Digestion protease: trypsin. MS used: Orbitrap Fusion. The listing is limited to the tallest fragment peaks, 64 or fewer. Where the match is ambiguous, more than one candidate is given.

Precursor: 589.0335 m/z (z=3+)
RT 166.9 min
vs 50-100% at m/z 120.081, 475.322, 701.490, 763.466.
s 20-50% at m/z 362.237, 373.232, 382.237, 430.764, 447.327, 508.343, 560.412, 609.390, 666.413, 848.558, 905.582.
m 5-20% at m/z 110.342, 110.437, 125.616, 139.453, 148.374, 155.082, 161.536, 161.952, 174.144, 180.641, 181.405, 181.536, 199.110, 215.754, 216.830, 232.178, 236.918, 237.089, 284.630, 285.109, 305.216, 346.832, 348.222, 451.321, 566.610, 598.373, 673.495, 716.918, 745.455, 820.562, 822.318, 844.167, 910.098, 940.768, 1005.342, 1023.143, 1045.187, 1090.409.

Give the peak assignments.
y_1 +K(+304.21) 451.321, y_2 +G 508.343, y_3 +T 609.390, y_4 +G 666.413, y_5 +P 763.466, y_5^2 382.237, y_6^2 +P 430.764, b_1 +(+304.21)-G 362.237, b_2 +I 475.322, b_4 +LL 701.490, b_5 +F 848.558, b_6 +G 905.582, y_5-H2O 745.455, y_5-H2O^2 373.232, a_2 447.327, a_3 560.412, a_4 673.495, a_5 820.562, internal GP 155.082, F immonium 120.081, intact tag 305.216

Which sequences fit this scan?
(+304.21)-GILLFGPPGTGK(+304.21)
Confidence in the match: near certain, 99%

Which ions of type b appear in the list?
b1, b2, b4, b5 and b6.